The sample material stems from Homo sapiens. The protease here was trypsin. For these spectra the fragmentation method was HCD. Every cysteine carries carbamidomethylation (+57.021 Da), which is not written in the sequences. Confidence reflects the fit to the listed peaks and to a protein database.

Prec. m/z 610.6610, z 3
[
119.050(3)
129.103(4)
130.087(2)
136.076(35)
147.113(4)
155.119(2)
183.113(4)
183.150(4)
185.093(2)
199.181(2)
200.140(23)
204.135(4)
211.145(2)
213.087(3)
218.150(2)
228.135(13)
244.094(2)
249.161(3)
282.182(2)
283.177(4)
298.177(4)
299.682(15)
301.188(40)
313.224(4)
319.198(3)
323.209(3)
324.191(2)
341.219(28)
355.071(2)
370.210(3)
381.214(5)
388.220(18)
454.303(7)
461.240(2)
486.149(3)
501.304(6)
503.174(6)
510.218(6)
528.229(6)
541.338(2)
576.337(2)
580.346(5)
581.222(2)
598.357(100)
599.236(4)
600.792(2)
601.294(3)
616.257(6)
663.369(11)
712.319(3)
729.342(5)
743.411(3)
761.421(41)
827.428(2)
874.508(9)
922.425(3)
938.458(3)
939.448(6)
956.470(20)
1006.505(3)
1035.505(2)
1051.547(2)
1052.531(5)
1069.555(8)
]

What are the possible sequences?
  NLLLSGDNELYPLSPGK: 0.99

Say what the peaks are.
{"129.103": "y1-H2O", "130.087": "y1-NH3", "136.076": "Imm-Y", "147.113": "y1", "183.150": "int(PL-CO)", "185.093": "int(SP)", "200.140": "a2", "204.135": "y2", "211.145": "int(PL)", "228.135": "b2", "244.094": "int(NE)", "283.177": "y3-H2O", "298.177": "int(PLS)", "299.682": "y6²⁺", "301.188": "y3", "313.224": "a3", "323.209": "b3-H2O", "324.191": "b3-NH3", "341.219": "b3", "370.210": "y4-H2O", "381.214": "y7²⁺", "388.220": "y4", "454.303": "b4", "461.240": "int(YPLS)", "501.304": "y5", "541.338": "b5", "580.346": "b6-H2O", "598.357": "b6", "743.411": "y7-H2O", "761.421": "y7", "827.428": "b8", "874.508": "y8", "938.458": "b9-H2O", "939.448": "b9-NH3", "956.470": "b9", "1051.547": "b10-H2O", "1052.531": "b10-NH3", "1069.555": "b10"}

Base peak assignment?
m/z 598.357 = b6; the first 6 residues (NLLLSG), charge 1+.

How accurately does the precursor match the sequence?
Theoretical m/z 610.6596; mass error +2.2 ppm.